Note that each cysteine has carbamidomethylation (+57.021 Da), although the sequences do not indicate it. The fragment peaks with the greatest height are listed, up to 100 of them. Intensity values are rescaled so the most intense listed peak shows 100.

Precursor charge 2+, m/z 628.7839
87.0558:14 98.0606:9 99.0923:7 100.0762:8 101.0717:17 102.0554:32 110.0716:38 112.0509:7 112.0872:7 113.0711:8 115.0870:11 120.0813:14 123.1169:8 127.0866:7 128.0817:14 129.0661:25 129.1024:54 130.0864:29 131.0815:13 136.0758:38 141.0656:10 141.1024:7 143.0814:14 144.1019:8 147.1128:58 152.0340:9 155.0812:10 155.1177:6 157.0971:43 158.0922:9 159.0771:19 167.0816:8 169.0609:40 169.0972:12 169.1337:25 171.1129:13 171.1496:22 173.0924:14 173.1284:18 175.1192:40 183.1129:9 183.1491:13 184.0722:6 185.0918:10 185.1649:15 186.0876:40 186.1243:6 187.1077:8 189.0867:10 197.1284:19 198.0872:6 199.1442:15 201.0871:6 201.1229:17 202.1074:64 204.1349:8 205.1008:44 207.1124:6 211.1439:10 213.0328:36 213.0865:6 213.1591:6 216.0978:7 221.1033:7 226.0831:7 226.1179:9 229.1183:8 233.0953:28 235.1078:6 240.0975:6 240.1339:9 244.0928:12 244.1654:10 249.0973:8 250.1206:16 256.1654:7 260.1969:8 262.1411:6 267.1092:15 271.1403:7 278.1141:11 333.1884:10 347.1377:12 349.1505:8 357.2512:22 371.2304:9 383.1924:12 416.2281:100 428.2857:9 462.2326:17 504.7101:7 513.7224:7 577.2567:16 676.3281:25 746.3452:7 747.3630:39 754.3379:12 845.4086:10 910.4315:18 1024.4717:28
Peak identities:
m/z 205.1008: a2
m/z 175.1192: y1
m/z 747.3630: y7
m/z 136.0758: Imm-Y
m/z 102.0554: Imm-E
m/z 233.0953: b2
m/z 1024.4717: y9
m/z 676.3281: y6
m/z 910.4315: y8
m/z 462.2326: y4
m/z 577.2567: y5
m/z 87.0558: Imm-N
m/z 347.1377: b3
m/z 333.1884: y3
m/z 158.0922: y1-NH3
m/z 112.0872: Imm-R-NH3
Match: TMNYAVDETGR, probability 99%
Calculated mass: 1255.5503 Da
Precursor mass error: +2.3 ppm
Intensity explained: 23%
Bonds covered: 8 of 10
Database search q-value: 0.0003
Protein: Choline/carnitine acyltransferase domain-containing protein (cpt-5, G5EG54)
Position in protein: 421-431
Precursor neutral mass: 1255.553 Da
Residues the ladder does not order: T1-M2, T9-G10

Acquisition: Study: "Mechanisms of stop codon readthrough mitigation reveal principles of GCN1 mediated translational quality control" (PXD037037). Species in the dataset: Caenorhabditis elegans and Homo sapiens. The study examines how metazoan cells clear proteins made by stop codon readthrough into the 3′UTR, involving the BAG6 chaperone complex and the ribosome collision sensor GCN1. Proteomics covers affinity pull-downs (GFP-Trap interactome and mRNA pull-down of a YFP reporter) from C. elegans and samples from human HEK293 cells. The enzyme used for digestion was trypsin. Setup: Q Exactive HF, HCD.